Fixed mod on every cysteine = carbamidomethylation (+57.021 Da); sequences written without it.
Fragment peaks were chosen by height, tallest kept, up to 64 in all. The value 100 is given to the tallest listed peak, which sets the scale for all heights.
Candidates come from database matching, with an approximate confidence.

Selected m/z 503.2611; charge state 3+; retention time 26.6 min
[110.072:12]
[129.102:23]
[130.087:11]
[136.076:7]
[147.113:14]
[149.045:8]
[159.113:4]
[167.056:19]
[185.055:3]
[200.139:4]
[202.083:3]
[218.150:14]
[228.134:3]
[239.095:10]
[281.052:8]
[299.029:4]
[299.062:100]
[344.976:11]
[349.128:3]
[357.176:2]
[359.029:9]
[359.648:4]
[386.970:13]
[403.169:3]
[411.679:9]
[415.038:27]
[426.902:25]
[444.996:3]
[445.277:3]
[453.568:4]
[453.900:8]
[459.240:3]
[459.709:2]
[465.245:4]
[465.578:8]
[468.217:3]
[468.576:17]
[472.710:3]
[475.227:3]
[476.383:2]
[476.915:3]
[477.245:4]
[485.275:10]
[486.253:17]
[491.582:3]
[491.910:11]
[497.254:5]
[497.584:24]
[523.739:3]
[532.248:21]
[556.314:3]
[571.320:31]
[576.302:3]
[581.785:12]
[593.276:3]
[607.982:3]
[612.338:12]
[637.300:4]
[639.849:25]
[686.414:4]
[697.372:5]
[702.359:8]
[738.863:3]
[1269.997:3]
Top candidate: NDHSRPDIQVQAK (99%)
Mods: none; Molecular formula: C62H102N22O22; Precursor mass error: +5.0 ppm; Share of listed intensity explained: 42%; Bonds covered: 9 of 12
Peak annotations:
110.072,immonium H
129.102,y1-H2O
130.087,y1-NH3
147.113,y1
200.139,y2-H2O
202.083,a2
218.150,y2
349.128,b3-H2O
357.176,int DIQ
403.169,b7-NH3++
411.679,b7++
426.902,y11+++
445.277,y4
459.709,b8-NH3++
465.245,y12+++
468.217,b8++
497.254,prec-H2O+++
497.584,prec-NH3+++
523.739,b9-NH3++
532.248,b9++
556.314,y5-NH3
571.320,y10++
581.785,b10++
637.300,b11-NH3++
639.849,y11++
686.414,y6

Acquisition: The sample was sourced from Homo sapiens. Frag. method: HCD.